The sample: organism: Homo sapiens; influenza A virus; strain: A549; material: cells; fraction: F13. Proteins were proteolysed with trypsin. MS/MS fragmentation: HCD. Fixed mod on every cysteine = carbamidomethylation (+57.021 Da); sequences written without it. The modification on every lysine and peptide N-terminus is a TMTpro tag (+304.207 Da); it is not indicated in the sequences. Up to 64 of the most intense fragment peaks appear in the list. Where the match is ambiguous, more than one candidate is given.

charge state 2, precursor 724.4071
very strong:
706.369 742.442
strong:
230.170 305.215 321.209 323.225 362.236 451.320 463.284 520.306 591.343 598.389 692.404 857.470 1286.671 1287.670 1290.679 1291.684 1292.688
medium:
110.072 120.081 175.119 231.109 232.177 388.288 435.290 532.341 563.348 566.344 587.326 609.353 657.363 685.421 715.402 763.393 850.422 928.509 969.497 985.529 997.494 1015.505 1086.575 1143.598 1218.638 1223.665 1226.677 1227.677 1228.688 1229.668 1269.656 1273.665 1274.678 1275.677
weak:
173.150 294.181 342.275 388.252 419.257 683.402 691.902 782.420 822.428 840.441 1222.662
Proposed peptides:
- M(ox)LTTDDK 45%
Peak labels: 451.32 y1 +K, 566.34 y2 +D, 782.42 y4 +TD, 997.49 b6, 692.40 precursor-CH4SO^2+, 715.40 precursor-H2O^2+, 305.22 intact tag